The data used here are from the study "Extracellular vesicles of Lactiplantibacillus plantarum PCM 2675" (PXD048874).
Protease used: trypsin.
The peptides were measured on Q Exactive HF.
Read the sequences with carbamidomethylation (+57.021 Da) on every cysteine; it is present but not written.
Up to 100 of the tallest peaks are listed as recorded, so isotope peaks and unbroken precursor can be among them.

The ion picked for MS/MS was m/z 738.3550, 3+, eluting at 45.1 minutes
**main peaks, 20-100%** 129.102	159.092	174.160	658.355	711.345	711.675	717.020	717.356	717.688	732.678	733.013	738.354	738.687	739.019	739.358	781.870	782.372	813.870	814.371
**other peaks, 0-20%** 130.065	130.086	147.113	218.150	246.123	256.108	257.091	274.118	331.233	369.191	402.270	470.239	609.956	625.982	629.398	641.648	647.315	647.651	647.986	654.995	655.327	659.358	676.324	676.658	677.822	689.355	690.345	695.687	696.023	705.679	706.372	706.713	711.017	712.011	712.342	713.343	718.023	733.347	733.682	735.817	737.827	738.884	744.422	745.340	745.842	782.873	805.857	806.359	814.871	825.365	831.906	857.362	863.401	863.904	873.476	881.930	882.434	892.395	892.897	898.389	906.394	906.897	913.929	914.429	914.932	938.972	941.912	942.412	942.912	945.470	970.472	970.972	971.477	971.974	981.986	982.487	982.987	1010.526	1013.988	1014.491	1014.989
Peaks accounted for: 147.113: y1 | 218.150: y2 | 331.233: y3 | 402.270: y4 | 629.398: y7 | 744.422: y8 | 1010.526: y10 | 745.340: y14 2+ | 813.870: y15 2+ | 863.401: y16 2+ | 913.929: y17 2+ | 970.472: y18 2+ | 647.315: y18 3+ | 1013.988: y19 2+ | 676.324: y19 3+ | 274.118: b2 | 906.394: b16 2+ | 941.912: b17 2+ | 129.102: y1-H2O | 130.086: y1-NH3 | 713.343: y14-CH4SO 2+ | 781.870: y15-CH4SO 2+ | 881.930: y17-CH4SO 2+ | 981.986: y19-CH4SO 2+ | 256.108: b2-H2O | 369.191: b3-H2O | 470.239: b4-H2O | 706.372: b6-H2O | 246.123: a2 | 717.020: p-CH4SO 3+ | 732.678: p-NH3 3+ | 738.354: p 3+ | 159.092: immonium W | 647.651: y18 3+ 13C | 647.986: y18 3+ 13C2 | 676.658: y19 3+ 13C | 717.356: p-CH4SO 3+ 13C | 717.688: p-CH4SO 3+ 13C2 | 718.023: p-CH4SO 3+ 13C3 | 733.013: p-NH3 3+ 13C | 733.347: p-NH3 3+ 13C2 | 733.682: p-NH3 3+ 13C3 | 745.842: y14 2+ 13C | 782.372: y15-CH4SO 2+ 13C | 782.873: y15-CH4SO 2+ 13C2 | 814.371: y15 2+ 13C | 814.871: y15 2+ 13C2 | 863.904: y16 2+ 13C | 882.434: y17-CH4SO 2+ 13C | 906.897: b16 2+ 13C | 914.429: y17 2+ 13C | 914.932: y17 2+ 13C2 | 942.412: b17 2+ 13C | 942.912: b17 2+ 13C2 | 970.972: y18 2+ 13C | 971.477: y18 2+ 13C2 | 971.974: y18 2+ 13C3 | 1014.491: y19 2+ 13C | 1014.989: y19 2+ 13C2
Interpretation: WSLTVHANM[Oxidation]M[Oxidation]HEDAGVALAK - near certain, 99%
Elemental formula: C95H149N27O30S2
Precursor mass error: +1.2 ppm
Matched intensity: 60%
Bond coverage: 13 of 19
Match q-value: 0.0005